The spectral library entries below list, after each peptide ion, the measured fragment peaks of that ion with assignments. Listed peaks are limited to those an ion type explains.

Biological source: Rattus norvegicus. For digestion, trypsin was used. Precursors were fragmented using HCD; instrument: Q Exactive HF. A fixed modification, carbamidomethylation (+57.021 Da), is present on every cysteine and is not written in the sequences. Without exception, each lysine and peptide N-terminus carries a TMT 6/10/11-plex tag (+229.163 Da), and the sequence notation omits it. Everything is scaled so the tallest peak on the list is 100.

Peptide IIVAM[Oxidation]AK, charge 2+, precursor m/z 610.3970
[230.1706, 34] [tag ion],
[315.2599, 9] [a1+],
[343.2546, 15] [b1+],
[376.2763, 18] [y1+],
[447.3141, 11] [y2+],
[456.3401, 10] [b2+],
[527.4135, 4] [a3+],
[530.3532, 5] [y3-CH4SO+],
[555.4080, 8] [b3+],
[578.3995, 100] [parent-CH4SO++],
[601.3914, 8] [parent-H2O++],
[626.4447, 4] [b4+],
[665.3898, 3] [y4+],
[700.4591, 7] [y5-CH4SO+],
[764.4492, 3] [y5+],
[813.5429, 9] [y6-CH4SO+],
[877.5374, 3] [y6+]
Confidence in the match: 0.99

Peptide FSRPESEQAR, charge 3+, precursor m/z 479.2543
[101.0708, 11] [Imm-Q],
[112.0873, 24] [Imm-R-NH3],
[120.0804, 9] [Imm-F],
[158.0927, 26] [y1-NH3+],
[175.1194, 100] [y1+],
[230.1707, 78] [tag ion],
[310.6890, 19] [b3++],
[374.2180, 21] [y3+],
[377.2367, 8] [b1+],
[464.2680, 19] [b2+],
[473.2552, 11] [parent-H2O+++],
[503.2572, 8] [y4+],
[531.7747, 17] [b7++],
[590.2896, 33] [y5+],
[595.8024, 24] [b8++],
[603.3479, 24] [b3-NH3+],
[719.3264, 12] [y6+],
[816.3848, 26] [y7+]
Confidence in the match: 0.99

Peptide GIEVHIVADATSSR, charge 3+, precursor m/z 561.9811
[110.0717, 100] [Imm-H],
[175.1193, 10] [y1+],
[230.1706, 34] [tag ion],
[383.2268, 36] [b5++],
[421.2535, 10] [int HIVA],
[521.2664, 14] [y5+],
[529.3192, 17] [b3+],
[628.3882, 39] [b4+],
[636.2989, 6] [y6+],
[707.3322, 15] [y7+],
[765.4467, 9] [b5+],
[806.3992, 25] [y8+],
[919.4825, 11] [y9+]
Confidence in the match: 0.99